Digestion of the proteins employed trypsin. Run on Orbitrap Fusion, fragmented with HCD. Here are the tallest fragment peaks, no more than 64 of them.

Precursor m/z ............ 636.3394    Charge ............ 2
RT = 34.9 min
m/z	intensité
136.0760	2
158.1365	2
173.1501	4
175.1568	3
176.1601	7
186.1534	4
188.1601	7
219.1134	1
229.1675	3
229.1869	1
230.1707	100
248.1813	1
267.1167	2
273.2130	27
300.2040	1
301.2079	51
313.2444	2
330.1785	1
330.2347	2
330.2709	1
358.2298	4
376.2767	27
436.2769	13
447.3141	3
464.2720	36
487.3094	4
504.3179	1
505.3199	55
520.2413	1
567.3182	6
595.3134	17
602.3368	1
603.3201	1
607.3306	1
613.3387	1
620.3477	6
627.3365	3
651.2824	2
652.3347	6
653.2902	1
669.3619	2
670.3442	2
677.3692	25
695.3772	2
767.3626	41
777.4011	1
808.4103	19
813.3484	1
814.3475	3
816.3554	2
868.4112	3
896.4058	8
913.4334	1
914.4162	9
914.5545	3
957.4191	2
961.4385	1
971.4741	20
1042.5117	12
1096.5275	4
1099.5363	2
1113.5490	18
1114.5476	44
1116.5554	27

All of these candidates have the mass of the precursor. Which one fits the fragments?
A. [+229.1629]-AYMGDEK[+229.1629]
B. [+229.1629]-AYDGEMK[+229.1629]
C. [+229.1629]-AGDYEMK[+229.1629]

Option A. The matched b and y ions number 12 for A, 6 for B and 5 for C.

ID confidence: 99%
Fragment annotation:
376.2767 → y1
505.3199 → y2
620.3477 → y3
677.3692 → y4
808.4103 → y5
971.4741 → y6
301.2079 → b1
464.2720 → b2
595.3134 → b3
652.3347 → b4
767.3626 → b5
896.4058 → b6
487.3094 → y2-H2O
602.3368 → y3-H2O
603.3201 → y3-NH3
273.2130 → a1
436.2769 → a2
567.3182 → a3
868.4112 → a6
627.3365 → prec-H2O 2+
136.0760 → immonium Y
230.1707 → cleaved tag